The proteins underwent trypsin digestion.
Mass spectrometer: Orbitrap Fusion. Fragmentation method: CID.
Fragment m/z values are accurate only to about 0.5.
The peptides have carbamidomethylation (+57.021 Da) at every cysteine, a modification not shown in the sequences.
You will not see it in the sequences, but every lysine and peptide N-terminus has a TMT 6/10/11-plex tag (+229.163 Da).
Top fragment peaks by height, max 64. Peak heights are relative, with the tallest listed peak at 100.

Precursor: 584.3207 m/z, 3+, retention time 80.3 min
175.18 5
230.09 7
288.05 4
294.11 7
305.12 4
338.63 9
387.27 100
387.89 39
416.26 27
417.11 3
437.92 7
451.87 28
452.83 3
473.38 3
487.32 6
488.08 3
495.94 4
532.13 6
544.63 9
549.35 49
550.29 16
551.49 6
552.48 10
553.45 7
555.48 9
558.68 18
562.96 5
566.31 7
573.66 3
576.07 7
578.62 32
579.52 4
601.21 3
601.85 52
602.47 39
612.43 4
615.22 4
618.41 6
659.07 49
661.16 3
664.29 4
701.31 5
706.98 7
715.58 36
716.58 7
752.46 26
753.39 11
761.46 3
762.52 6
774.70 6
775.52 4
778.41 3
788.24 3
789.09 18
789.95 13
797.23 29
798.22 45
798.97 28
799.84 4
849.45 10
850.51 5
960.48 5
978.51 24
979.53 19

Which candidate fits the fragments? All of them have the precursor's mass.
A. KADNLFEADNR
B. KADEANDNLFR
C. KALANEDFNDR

Answer: B, KADEANDNLFR.

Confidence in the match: very high
Assignments: y1 at 175.18, y4 at 549.35, y5 at 664.29, y6 at 778.41, y7 at 849.45, y8 at 978.51, b3(2+) at 387.27, b4(2+) at 451.87, b5(2+) at 487.32, b6(2+) at 544.63, b7(2+) at 601.85, b8(2+) at 659.07, b9(2+) at 715.58, b10(2+) at 789.09, y7-H2O(2+) at 416.26, prec-H2O(3+) at 578.62, y4 M+1 at 550.29, y7 M+1 at 850.51, y8 M+1 at 979.53